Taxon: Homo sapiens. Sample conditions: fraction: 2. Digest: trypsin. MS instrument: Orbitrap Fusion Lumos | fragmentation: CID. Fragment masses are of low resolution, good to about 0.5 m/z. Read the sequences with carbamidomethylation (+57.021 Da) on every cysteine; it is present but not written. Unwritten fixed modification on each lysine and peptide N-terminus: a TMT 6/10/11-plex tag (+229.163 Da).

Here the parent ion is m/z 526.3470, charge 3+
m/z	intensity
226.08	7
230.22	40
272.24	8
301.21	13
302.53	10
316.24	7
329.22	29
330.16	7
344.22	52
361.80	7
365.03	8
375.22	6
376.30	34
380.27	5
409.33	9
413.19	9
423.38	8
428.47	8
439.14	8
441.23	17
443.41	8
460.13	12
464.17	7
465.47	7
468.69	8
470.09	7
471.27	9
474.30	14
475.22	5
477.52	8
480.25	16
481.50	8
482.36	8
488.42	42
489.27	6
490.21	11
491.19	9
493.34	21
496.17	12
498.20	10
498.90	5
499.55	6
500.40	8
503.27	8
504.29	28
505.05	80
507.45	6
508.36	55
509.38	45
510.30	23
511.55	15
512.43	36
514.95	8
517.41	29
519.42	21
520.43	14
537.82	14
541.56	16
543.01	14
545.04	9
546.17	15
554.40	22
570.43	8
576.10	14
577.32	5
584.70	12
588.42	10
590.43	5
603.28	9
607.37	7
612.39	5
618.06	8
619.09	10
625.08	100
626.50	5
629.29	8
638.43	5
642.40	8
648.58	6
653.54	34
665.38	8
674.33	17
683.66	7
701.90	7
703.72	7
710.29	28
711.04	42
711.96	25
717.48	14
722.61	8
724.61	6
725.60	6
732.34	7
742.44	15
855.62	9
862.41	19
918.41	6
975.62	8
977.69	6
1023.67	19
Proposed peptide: VPQPAILKPR
Match confidence: 0.99
Modifications: only the fixed ones
Molecular formula: C68[13C]8H131N17[15N]2O16
Monoisotopic mass: 1576.0230 Da
Precursor error: -2.4 ppm
Explained intensity: 22%
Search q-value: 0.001
Species: Homo sapiens
Ions assigned: {"y2+": 272.24, "y3+": 629.29, "y4+": 742.44, "y5+": 855.62, "y5++": 428.47, "y7+": 1023.67, "y7++": 512.43, "y9++": 625.08, "b1+": 329.22, "b3+": 554.40, "b5+": 722.61, "b5++": 361.80, "b8++": 653.54, "b9++": 701.90, "y3-NH3+": 612.39, "a1+": 301.21}